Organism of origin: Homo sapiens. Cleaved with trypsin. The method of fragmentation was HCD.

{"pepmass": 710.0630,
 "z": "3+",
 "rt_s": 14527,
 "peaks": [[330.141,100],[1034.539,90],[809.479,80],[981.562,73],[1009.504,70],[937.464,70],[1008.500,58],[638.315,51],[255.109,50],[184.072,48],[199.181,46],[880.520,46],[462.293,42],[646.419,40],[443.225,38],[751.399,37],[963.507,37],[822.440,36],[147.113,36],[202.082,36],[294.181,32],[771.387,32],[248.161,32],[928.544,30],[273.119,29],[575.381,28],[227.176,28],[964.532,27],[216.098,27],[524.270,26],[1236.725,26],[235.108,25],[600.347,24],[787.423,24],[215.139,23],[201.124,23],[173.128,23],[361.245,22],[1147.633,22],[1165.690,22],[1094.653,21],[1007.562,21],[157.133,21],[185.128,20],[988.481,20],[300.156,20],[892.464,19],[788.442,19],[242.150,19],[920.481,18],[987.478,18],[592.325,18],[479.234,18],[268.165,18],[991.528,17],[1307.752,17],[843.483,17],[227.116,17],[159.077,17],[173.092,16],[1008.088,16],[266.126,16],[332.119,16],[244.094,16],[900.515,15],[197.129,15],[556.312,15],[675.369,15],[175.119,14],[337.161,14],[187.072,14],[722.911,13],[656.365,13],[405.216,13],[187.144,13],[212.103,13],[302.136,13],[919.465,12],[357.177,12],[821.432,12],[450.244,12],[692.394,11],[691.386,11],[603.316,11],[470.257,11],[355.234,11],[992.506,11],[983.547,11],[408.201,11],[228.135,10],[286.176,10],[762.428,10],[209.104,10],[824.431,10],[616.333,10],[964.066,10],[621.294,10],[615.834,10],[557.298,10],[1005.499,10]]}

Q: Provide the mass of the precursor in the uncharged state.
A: 2127.167 Da, calculated as (m/z − 1.00728) × 3.

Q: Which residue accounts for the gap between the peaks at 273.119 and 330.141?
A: Taking the difference yields 57.022, in agreement with glycine (G), residue mass 57.021.

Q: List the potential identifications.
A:
1) [Carbamyl]-ASAGLLGAHAAAITAYALTLTK | 99%

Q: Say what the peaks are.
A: 147.113 = y1 | 157.133 = int AI-CO | 159.077 = int SA | 173.092 = int TA | 184.072 = b2-H2O | 185.128 = int AI | 187.144 = int IT-CO | 197.129 = int IT-H2O | 199.181 = int LL-CO | 202.082 = b2 | 209.104 = int AH | 215.139 = int IT | 216.098 = int SAG | 227.176 = int LL | 235.108 = int AY | 242.150 = int AGL | 248.161 = y2 | 255.109 = b3-H2O | 266.126 = int GAH | 268.165 = int AIT-H2O | 273.119 = b3 | 286.176 = int AIT | 330.141 = b4 | 337.161 = int GAHA | 355.234 = int AGLL | 361.245 = y3 | 443.225 = b5 | 462.293 = y4 | 556.312 = b6 | 575.381 = y5 | 615.834 = b14-H2O 2+ | 616.333 = b14-H2O 2+ M+1 | 646.419 = y6 | 722.911 = y14 2+ | 809.479 = y7 | 821.432 = b9 | 843.483 = y17 2+ | 880.520 = y8 | 892.464 = b10 | 928.544 = y19 2+ | 963.507 = b11 | 964.066 = y20 2+ | 964.532 = y9-NH3 | 981.562 = y9 | 991.528 = b21 2+ | 1007.562 = y21 2+ | 1034.539 = b12 | 1094.653 = y10 | 1147.633 = b13 | 1165.690 = y11 | 1236.725 = y12 | 1307.752 = y13